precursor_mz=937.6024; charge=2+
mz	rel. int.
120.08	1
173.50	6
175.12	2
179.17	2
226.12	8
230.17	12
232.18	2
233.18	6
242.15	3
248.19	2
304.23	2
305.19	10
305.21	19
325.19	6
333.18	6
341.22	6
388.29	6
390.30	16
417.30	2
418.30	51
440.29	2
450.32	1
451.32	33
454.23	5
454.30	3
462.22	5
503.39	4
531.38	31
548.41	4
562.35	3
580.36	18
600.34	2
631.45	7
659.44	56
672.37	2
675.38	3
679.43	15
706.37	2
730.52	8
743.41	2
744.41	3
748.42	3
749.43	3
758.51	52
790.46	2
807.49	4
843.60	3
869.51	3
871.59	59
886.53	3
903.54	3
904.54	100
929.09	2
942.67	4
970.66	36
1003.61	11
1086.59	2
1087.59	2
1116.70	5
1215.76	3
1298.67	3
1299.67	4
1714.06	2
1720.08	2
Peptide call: [TMTpro]-LLQVLVPQVEK[TMTpro]
Confidence in the match: 0.99
Also possible: -
PTMs: a TMTpro tag on the N-terminus and a TMTpro tag on K11; Formula: C75[13C]14H154N16[15N]4O22; Monoisotopic mass: 1873.1898 Da; Error: +0.3 ppm; Explained intensity: 84%; Bond coverage: 10 of 10; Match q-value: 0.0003; From protein: HID1 domain containing (Hid1, D4A0C3); Position in protein: 700-710
Marked peaks: {"226.12": "internal PQ", "242.15": "internal LQ", "305.21": "whole tag", "325.19": "internal VPQ", "341.22": "internal LQV", "390.30": "a1", "418.30": "b1", "440.29": "internal QVLV", "451.32": "y1", "454.23": "internal PQVE", "454.30": "internal LQVL", "503.39": "a2", "531.38": "b2", "562.35": "y2-H2O", "580.36": "y2", "631.45": "a3", "659.44": "b3", "679.43": "y3", "730.52": "a4", "758.51": "b4", "790.46": "y4-NH3", "807.49": "y4", "843.60": "a5", "871.59": "b5", "886.53": "y5-H2O", "904.54": "y5", "929.09": "precursor-NH3^2+", "942.67": "a6", "970.66": "b6", "1003.61": "y6", "1116.70": "y7", "1215.76": "y8"}

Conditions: Sample from Rattus norvegicus. The digestion used trypsin. Spectra from Orbitrap Fusion, fragmentation method HCD.